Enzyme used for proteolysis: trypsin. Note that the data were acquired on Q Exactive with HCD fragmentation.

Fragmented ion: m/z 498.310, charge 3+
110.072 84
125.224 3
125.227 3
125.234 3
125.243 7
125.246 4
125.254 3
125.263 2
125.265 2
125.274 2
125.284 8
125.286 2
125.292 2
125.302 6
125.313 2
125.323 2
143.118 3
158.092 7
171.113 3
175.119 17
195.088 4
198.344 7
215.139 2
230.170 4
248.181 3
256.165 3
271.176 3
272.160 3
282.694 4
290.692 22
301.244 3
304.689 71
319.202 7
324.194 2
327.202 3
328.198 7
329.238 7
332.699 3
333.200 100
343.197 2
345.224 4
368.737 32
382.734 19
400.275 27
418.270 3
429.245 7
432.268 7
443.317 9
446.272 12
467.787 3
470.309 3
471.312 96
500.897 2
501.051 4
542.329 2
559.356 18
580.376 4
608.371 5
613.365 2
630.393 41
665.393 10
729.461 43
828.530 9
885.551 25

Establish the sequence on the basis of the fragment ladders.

The precursor, m/z 498.310 with charge state 3+, has neutral mass 1491.908 Da.

y ladder (C-terminus first), start = water + proton (19.018):
y1 175.119: +156.101 = R
y3 345.224: +170.105 = maybe A + V, or G + L/I; order not shown
y4 446.272: +101.048 = T
y5 559.356: +113.084 = L/I
y6 630.393: +71.037 = A
y7 729.461: +99.068 = V
y8 828.530: +99.069 = V
y9 885.551: +57.021 = G
How far from the last y ion to MH+? 607.36 = an unread stretch

Start at 1.007 (a proton) and follow the b series from the N-terminus:
b1 329.238: +328.231 = V with the terminal +229.16
b2 400.275: +71.037 = A
b3 471.312: +71.037 = A
b4 608.371: +137.059 = H
b5 665.393: +57.022 = G

The steps fix [TMT6plex]-VAAHGVVALT(170.105 Da)R, where a mass stands for residues that they leave open. L stands for leucine or isoleucine, which have the same mass.

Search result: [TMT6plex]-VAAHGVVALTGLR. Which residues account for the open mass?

The gap of 170.105 is GL, calculated 170.106.
Peptide mass: 1491.909 Da (calculated).

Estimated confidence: 99%
Peak labels: imm(H) (110.072) | VA-CO internal (143.118) | y1-NH3+ (158.092) | VA internal (171.113) | y1+ (175.119) | HG internal (195.088) | LT internal (215.139) | whole tag (230.170) | GVV internal (256.165) | y2-NH3+ (271.176) | LTG internal (272.160) | a1+ (301.244) | b4++ (304.689) | b5-H2O++ (324.194) | GVVA internal (327.202) | y3-NH3+ (328.198) | b1+ (329.238) | b5++ (333.200) | ALTG internal (343.197) | y3+ (345.224) | b6++ (382.734) | b2+ (400.275) | y4-NH3+ (429.245) | b7++ (432.268) | a3+ (443.317) | y4+ (446.272) | b8++ (467.787) | b3+ (471.312) | y5-NH3+ (542.329) | y5+ (559.356) | a4+ (580.376) | b4+ (608.371) | y6-NH3+ (613.365) | y6+ (630.393) | b5+ (665.393) | y7+ (729.461) | y8+ (828.530) | y9+ (885.551)